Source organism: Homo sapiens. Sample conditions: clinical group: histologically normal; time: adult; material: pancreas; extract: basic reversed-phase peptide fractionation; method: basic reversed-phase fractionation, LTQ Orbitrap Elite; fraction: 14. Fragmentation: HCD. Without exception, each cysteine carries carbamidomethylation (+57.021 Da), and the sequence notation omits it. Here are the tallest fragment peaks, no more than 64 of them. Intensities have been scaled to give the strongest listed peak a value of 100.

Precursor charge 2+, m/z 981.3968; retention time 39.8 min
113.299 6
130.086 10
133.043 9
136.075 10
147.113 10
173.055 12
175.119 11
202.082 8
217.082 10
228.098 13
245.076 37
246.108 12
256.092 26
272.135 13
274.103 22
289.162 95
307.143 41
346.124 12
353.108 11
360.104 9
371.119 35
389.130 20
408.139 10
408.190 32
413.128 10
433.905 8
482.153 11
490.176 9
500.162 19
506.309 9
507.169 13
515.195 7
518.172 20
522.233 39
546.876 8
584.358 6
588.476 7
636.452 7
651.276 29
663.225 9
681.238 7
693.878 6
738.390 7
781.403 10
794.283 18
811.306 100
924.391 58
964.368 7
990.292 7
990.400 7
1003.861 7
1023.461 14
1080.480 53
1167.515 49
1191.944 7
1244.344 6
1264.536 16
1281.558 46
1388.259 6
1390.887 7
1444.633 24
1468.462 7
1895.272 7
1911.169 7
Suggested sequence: DGTDEYNSGVICENTCK - 0.99
PTMs: only the fixed ones
Formula: C77H120N22O34S2
Theoretical neutral mass: 1960.7779 Da
Explained intensity: 69%
Backbone bonds with an ion: 15 of 16
Species: Homo sapiens
Precursor neutral mass: 1960.779 Da
Residues whose order the peaks leave open: D1-G2
Peak identities: 130.09: y1-NH3, 133.04: immonium C(cam), 136.08: immonium Y, 147.11: y1, 173.06: b2, 202.08: NS internal, 217.08: TD internal, 245.08: DE internal, 246.11: a3, 256.09: b3-H2O, 274.10: b3, 307.14: y2, 346.12: TDE internal, 371.12: b4-H2O, 389.13: b4, 408.14: DEY internal, 408.19: y3, 490.18: a5, 500.16: b5-H2O, 518.17: b5, 522.23: y4, 651.28: y5, 663.23: b6-H2O, 681.24: b6, 794.28: y6-NH3, 811.31: y6, 924.39: y7, 1023.46: y8, 1080.48: y9, 1167.52: y10, 1264.54: y11-NH3, 1281.56: y11